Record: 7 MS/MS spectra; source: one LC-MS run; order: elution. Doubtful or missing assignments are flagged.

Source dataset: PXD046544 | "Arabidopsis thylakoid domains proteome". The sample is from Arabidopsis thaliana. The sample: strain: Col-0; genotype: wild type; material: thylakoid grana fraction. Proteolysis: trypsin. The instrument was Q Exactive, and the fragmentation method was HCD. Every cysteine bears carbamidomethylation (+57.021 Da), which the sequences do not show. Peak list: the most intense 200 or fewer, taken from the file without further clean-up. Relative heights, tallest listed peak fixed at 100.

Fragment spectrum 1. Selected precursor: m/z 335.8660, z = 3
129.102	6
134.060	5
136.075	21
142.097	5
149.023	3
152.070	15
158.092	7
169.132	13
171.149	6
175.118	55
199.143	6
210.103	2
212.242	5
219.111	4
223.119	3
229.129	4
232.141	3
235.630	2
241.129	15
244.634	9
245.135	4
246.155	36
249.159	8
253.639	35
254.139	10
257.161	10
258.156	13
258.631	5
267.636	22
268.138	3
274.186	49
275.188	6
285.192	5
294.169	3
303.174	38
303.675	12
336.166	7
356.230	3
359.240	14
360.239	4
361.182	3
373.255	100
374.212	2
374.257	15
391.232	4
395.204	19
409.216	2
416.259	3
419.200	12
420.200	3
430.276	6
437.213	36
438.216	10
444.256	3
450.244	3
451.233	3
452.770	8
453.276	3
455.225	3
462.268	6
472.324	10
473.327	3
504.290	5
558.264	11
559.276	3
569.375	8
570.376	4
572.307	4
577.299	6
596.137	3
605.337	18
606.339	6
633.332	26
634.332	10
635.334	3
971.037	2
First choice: no peptide assigned

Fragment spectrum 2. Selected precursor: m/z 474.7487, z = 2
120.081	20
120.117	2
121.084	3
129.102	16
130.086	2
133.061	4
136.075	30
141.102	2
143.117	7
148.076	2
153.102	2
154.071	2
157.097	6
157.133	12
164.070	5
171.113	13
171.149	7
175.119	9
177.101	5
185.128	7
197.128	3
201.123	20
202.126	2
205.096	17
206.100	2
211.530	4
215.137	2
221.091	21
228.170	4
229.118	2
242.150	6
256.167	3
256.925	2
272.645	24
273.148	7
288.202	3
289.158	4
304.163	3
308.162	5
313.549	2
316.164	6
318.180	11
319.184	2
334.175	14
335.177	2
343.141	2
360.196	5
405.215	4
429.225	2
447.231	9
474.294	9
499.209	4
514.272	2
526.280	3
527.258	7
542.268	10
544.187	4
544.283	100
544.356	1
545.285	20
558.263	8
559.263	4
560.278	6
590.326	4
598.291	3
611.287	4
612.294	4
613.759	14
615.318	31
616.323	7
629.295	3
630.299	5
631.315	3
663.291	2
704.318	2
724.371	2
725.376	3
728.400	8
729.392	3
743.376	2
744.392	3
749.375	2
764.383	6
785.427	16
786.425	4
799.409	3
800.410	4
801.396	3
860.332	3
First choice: no peptide assigned

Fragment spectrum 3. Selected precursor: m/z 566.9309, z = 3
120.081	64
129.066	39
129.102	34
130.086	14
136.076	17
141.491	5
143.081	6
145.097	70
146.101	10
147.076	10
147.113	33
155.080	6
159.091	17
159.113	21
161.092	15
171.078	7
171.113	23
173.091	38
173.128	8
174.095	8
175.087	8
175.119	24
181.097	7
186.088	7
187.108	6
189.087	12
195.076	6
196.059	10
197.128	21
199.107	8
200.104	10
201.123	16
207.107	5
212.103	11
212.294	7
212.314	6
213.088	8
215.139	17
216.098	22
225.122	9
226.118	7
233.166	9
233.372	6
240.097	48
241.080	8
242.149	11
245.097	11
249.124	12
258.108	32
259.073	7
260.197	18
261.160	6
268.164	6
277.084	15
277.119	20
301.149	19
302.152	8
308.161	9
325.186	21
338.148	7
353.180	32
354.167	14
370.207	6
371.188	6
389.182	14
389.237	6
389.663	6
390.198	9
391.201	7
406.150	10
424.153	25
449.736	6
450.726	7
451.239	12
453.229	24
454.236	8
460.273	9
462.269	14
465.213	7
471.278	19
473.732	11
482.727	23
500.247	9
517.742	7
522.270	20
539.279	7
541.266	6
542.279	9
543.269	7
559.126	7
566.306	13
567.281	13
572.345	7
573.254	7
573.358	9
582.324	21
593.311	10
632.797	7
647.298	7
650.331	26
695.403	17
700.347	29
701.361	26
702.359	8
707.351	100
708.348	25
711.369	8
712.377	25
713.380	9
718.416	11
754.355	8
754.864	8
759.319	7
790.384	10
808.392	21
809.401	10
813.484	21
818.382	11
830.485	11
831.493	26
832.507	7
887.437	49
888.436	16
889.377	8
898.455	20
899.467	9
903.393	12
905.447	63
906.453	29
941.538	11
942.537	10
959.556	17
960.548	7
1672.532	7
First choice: EQIFEM(ox)PTGGAAIM(diox)R (fairly high)
Monoisotopic mass: 1697.7753 Da
Backbone bonds with an ion: 12 of 14
Identified fragments: y1 = 175.119, y2 = 338.148, y3 = 451.239, y3^2 = 226.118, y4 = 522.270, y5 = 593.311, y6 = 650.331, y7 = 707.351, y8 = 808.392, y9 = 905.447, y9^2 = 453.229, b2 = 258.108, b3 = 371.188, b5 = 647.298, y8-H2O = 790.384, y9-H2O = 887.437, y10-H2O^2 = 517.742, b2-H2O = 240.097, b2-NH3 = 241.080, b3-H2O = 353.180, b3-NH3 = 354.167, b4-H2O = 500.247, internal GGA = 186.088, internal GAA = 200.104, internal TGG = 216.098, internal FEM(ox) = 424.153, immonium F = 120.081, y8+i = 809.401, y9-H2O+i = 888.436, y9+i = 906.453

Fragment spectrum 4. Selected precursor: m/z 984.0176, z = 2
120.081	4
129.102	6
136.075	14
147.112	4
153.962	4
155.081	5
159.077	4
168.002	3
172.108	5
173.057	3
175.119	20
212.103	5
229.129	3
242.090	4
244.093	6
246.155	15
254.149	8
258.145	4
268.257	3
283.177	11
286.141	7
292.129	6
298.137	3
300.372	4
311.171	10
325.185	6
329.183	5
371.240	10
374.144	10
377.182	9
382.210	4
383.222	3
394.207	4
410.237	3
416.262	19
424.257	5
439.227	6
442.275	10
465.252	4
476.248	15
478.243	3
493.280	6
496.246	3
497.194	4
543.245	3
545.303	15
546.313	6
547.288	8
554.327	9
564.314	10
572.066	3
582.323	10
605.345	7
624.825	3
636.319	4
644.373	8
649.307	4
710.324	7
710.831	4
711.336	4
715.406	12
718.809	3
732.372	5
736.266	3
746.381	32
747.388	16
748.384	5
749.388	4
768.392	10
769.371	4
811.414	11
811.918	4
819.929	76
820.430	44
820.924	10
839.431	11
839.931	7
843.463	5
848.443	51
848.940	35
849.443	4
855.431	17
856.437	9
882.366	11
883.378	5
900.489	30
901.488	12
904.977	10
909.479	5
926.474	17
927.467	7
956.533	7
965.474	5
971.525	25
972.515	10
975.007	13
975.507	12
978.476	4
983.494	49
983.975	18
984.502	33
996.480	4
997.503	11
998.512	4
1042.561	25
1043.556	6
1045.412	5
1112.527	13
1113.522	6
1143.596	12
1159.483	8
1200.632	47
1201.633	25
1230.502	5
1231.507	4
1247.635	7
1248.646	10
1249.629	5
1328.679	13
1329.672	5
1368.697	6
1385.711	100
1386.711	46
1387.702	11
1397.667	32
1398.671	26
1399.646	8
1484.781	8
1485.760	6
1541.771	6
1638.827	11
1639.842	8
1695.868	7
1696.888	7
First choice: ASIGPGVGQGTAAGQAVEGIAR (high)
Monoisotopic mass: 1966.0232 Da
Backbone bonds with an ion: 18 of 21
Termini: one end was not made by the enzyme
Identified fragments: y1 = 175.119, y2 = 246.155, y4 = 416.262, y5 = 545.303, y6 = 644.373, y7 = 715.406, y8 = 843.463, y9 = 900.489, y10 = 971.525, y11 = 1042.561, y12 = 1143.596, y13 = 1200.632, y14 = 1328.679, y15 = 1385.711, y16 = 1484.781, y18^2 = 819.929, y19 = 1695.868, y19^2 = 848.443, y20^2 = 904.977, b2 = 159.077, b4 = 329.183, b7 = 582.323, y2-NH3 = 229.129, y15-NH3 = 1368.697, y18-NH3^2 = 811.414, y19-H2O^2 = 839.431, b3-H2O = 254.149, b4-H2O = 311.171, b6-H2O = 465.252, b7-H2O = 564.314, a7 = 554.327, precursor-H2O^2 = 975.007, internal GP = 155.081, internal GPG = 212.103, internal SIG = 258.145, internal VEG = 286.141, internal IGPG = 325.185, internal PGVGQ = 439.227, y18-NH3^2+i = 811.918, y18^2+i = 820.430, y18^2+2i = 820.924, y19-H2O^2+i = 839.931, y19^2+i = 848.940, y19^2+2i = 849.443, y9+i = 901.488, precursor-H2O^2+i = 975.507, y11+i = 1043.556, y13+i = 1201.633, y14+i = 1329.672, y15+i = 1386.711

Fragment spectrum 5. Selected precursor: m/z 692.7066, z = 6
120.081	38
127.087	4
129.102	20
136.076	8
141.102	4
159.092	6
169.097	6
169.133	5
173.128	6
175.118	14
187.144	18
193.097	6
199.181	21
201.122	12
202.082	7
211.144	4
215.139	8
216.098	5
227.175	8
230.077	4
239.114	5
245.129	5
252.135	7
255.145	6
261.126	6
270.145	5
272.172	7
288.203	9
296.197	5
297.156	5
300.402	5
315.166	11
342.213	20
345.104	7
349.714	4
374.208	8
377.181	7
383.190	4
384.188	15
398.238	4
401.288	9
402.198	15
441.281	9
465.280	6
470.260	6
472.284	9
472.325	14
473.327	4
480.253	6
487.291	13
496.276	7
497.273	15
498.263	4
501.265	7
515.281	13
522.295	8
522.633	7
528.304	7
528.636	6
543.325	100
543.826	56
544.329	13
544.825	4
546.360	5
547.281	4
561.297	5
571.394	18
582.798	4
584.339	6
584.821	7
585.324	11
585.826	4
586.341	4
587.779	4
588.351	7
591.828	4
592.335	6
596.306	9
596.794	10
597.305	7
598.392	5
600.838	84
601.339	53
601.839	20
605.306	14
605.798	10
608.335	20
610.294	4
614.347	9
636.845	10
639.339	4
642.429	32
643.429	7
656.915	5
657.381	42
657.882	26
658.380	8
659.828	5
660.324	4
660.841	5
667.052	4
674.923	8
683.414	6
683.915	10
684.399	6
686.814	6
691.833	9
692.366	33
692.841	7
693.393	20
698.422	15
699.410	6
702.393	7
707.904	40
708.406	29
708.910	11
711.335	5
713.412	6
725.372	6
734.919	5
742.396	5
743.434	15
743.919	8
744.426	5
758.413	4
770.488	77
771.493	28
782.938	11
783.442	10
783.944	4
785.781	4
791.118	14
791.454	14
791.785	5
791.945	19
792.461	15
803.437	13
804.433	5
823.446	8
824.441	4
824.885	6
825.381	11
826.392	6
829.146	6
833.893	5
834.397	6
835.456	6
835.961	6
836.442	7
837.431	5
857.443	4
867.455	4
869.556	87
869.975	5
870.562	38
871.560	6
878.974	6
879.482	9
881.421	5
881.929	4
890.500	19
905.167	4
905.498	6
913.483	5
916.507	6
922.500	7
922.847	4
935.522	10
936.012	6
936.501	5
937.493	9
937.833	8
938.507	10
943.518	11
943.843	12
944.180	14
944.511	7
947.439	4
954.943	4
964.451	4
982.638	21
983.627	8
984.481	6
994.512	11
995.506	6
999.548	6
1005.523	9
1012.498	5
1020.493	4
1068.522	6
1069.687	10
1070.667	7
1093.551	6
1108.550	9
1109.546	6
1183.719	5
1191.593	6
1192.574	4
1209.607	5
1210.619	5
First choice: IITHPNFNGNTLDNDIM(ox)LIKLSSPATLN(deam)SRVATVSLPR with an M+1 precursor (fairly high)
Monoisotopic mass: 4149.1892 Da
Backbone bonds with an ion: 24 of 37
Protein's organism: Sus scrofa
Identified fragments: y1 = 175.118, y2 = 272.172, y4 = 472.284, y7 = 743.434, y10^2 = 543.325, y11^2 = 600.838, y12^2 = 657.381, y13^2 = 707.904, y15^2 = 791.945, y15^3 = 528.304, y16^2 = 835.456, y17^2 = 878.974, y18^2 = 935.522, y22^3 = 791.118, y25^3 = 905.167, y26^3 = 943.518, b2 = 227.175, b4 = 465.280, b7 = 823.446, b8 = 937.493, b9 = 994.512, b10 = 1108.550, b11 = 1209.607, b11^2 = 605.306, b15^2 = 833.893, b18^2 = 1020.493, y2-NH3 = 255.145, y11-H2O^2 = 591.828, y11-NH3^2 = 592.335, y14-NH3^2 = 734.919, y15-H2O^2 = 782.938, y17-H2O^2 = 869.975, b11-H2O = 1191.593, b11-NH3 = 1192.574, b11-H2O^2 = 596.306, b11-NH3^2 = 596.794, b15-H2O^2 = 824.885, b15-NH3^2 = 825.381, b16-H2O^2 = 881.421, b17-H2O^2 = 954.943, b19-NH3^2 = 1068.522, a2 = 199.181, internal PA-CO = 141.102, internal PA = 169.097, internal LS-CO = 173.128, internal IT-CO = 187.144, internal LS = 201.122, internal DN-CO = 202.082, internal LP = 211.144, internal IT = 215.139, internal NT = 216.098, internal DN = 230.077, internal TH = 239.114, internal PAT-H2O = 252.135, internal IM(ox) = 261.126, internal PAT = 270.145, internal DND = 345.104, internal IM(ox)L = 374.208, internal IM(ox)LI = 487.291, immonium F = 120.081, y15^3+i = 528.636, y10^2+i = 543.826, y10^2+2i = 544.329, y11^2+i = 601.339, y11^2+2i = 601.839, y12^2+i = 657.882, y12^2+2i = 658.380, y13^2+i = 708.406, y13^2+2i = 708.910, y15-H2O^2+i = 783.442, y15-H2O^2+2i = 783.944, y22^3+i = 791.454, y22^3+2i = 791.785, b15^2+i = 834.397, y16^2+i = 835.961, y17^2+i = 879.482, b16-H2O^2+i = 881.929, y25^3+i = 905.498, b10+i = 1109.546, b11+i = 1210.619

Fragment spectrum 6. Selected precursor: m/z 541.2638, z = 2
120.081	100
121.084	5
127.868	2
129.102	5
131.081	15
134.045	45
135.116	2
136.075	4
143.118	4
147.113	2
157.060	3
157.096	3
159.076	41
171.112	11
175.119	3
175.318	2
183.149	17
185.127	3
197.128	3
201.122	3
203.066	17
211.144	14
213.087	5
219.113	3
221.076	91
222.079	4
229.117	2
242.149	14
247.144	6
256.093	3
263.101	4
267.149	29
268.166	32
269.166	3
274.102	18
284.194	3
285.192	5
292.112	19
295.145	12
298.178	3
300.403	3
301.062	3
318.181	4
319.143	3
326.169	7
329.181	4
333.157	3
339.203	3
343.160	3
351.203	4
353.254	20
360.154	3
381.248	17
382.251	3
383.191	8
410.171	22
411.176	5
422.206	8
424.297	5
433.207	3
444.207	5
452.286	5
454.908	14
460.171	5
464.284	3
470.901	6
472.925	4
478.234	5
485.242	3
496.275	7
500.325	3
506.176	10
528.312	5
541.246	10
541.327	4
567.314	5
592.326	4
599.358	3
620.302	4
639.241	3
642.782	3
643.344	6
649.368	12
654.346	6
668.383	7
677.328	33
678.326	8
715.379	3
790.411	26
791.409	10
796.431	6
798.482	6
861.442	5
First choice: FFDPLGLASD (high)
Monoisotopic mass: 1080.5128 Da
Backbone bonds with an ion: 7 of 9
Termini: one end was not made by the enzyme
Identified fragments: y1 = 134.045, y2 = 221.076, y3 = 292.112, b2 = 295.145, b3 = 410.171, b5 = 620.302, b6 = 677.328, b7 = 790.411, b8 = 861.442, y2-H2O = 203.066, y3-H2O = 274.102, y5-H2O = 444.207, y7-H2O = 654.346, a2 = 267.149, internal AS-CO = 131.081, internal LG-CO = 143.118, internal AS = 159.076, internal LG = 171.112, internal PL-CO = 183.149, internal LA = 185.127, internal PL = 211.144, internal DP = 213.087, internal GLA = 242.149, internal FD = 263.101, internal PLG = 268.166, internal LGL = 284.194, internal DPL = 326.169, internal GLAS = 329.181, internal FDP = 360.154, internal PLGL = 381.248, internal DPLG = 383.191, internal PLGLA = 452.286, immonium F = 120.081, immonium F+i = 121.084, y2+i = 222.079, internal PLG+i = 269.166, internal PLGL+i = 382.251, b3+i = 411.176, b6+i = 678.326, b7+i = 791.409

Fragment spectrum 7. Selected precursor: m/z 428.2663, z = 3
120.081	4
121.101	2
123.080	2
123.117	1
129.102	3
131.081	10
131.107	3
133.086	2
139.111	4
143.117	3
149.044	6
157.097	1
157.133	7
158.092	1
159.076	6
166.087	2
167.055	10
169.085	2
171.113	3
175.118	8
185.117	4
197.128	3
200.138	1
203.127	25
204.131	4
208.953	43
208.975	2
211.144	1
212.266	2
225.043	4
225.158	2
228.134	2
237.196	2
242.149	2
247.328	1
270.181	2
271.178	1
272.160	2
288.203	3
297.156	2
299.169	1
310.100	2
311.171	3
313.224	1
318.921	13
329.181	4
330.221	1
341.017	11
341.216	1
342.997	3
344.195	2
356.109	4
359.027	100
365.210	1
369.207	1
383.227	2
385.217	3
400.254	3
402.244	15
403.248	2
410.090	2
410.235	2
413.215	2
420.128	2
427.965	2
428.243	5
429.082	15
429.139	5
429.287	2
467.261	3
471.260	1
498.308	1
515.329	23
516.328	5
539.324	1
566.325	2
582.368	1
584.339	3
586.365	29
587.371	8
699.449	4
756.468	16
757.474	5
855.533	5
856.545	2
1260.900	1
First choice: SALGVVGLALNLR (high)
Monoisotopic mass: 1281.7769 Da
Backbone bonds with an ion: 11 of 12
Protein's organism: Arabidopsis thaliana
Termini: one end was not made by the enzyme
Identified fragments: y1 = 175.118, y2 = 288.203, y3 = 402.244, y4 = 515.329, y5 = 586.365, y6 = 699.449, y7 = 756.468, y8 = 855.533, b2 = 159.076, b3 = 272.160, b4 = 329.181, b7 = 584.339, y1-NH3 = 158.092, y2-NH3 = 271.178, y3-NH3 = 385.217, b4-H2O = 311.171, b5-H2O = 410.235, b7-H2O = 566.325, a2 = 131.081, internal ALG = 242.149, internal LGV = 270.181, internal ALN = 299.169, internal LNL = 341.216, y3+i = 403.248, y4+i = 516.328, y5+i = 587.371, y7+i = 757.474